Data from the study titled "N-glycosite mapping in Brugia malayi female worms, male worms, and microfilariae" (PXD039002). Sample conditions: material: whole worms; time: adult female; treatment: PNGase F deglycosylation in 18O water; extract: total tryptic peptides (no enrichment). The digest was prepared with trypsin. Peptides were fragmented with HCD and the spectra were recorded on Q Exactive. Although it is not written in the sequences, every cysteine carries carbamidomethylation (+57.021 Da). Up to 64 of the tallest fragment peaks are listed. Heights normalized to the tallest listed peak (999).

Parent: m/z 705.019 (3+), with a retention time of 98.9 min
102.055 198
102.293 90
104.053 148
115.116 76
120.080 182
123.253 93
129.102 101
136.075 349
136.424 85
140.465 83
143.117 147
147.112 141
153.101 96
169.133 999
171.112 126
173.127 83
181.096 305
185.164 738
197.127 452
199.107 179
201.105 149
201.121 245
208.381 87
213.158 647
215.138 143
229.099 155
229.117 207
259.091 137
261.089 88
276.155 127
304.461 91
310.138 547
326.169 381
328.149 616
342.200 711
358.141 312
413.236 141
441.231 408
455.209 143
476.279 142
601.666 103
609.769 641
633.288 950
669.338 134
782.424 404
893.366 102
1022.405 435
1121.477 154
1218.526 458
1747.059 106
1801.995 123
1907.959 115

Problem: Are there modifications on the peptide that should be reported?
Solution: None to report.

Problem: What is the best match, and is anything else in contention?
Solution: IVEIPTEIPVEEMPMEEK [high, 99%]

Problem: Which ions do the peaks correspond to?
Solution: 147.112 y1, 276.155 y2, 633.288 y5, 893.366 y7, 1022.405 y8, 1121.477 y9, 1218.526 y10, 609.769 y10^2+, 213.158 b2, 342.200 b3, 782.424 b7, 129.102 y1-18, 185.164 a2, 169.133 PV-28 internal, 171.112 PT-28 internal, 181.096 PT-18 internal, 197.127 PV internal, 199.107 PT internal, 201.105 MP-28 internal, 201.121 VE-28 internal, 229.099 MP internal, 229.117 VE internal, 259.091 EE internal, 261.089 EM internal, 310.138 PTE-18 internal, 326.169 PVE internal, 328.149 PTE internal, 358.141 EMP internal, 441.231 EIPT internal, 455.209 PVEE internal, 102.055 immonium E, 104.053 immonium M

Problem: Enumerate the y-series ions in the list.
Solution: y1, y2, y5, y7, y8, y9 and y10.

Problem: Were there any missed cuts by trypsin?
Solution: No missed sites.